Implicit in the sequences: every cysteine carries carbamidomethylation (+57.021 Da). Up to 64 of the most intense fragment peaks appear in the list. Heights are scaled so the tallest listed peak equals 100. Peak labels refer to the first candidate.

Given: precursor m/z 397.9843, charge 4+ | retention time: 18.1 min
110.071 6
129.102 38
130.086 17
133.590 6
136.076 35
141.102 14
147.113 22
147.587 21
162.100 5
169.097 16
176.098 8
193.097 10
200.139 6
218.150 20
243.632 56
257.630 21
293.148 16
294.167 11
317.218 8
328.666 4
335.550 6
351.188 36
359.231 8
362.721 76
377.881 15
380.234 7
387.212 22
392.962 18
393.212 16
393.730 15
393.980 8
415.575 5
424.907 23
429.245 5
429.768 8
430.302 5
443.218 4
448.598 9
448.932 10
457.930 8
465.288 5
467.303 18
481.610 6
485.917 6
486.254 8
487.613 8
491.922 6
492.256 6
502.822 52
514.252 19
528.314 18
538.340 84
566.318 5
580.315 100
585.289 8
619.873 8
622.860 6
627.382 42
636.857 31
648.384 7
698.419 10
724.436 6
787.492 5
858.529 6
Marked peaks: 110.071 immonium H, 129.102 y1-H2O, 130.086 y1-NH3, 136.076 immonium Y, 147.113 y1, 147.587 b2^2+, 176.098 b3^2+, 200.139 y2-H2O, 218.150 y2, 257.630 b4^2+, 293.148 b5^2+, 294.167 b2, 317.218 y3, 328.666 b6^2+, 335.550 y9^3+, 351.188 b3, 359.231 y10^3+, 387.212 b10^3+, 393.730 precursor-NH3^4+, 393.980 precursor-NH3^4+ isotope, 424.907 b11^3+, 430.302 y4, 457.930 b12^3+, 467.303 y8^2+, 481.610 b13^3+, 486.254 a4, 502.822 y9^2+, 514.252 b4, 538.340 y10^2+, 580.315 b10^2+, 585.289 b5, 619.873 y11^2+, 636.857 b11^2+, 648.384 y12^2+
Top hit: RHGYAALRPHLVAK (99%)
PTMs: none | Bonds covered: 9 of 13 | Observed mass: 1587.908 Da

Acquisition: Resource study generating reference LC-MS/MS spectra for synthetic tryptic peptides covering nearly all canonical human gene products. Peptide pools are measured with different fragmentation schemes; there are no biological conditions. The sample: run type: standard. How were the ions fragmented? By HCD. Origin: chemical peptide synthesis.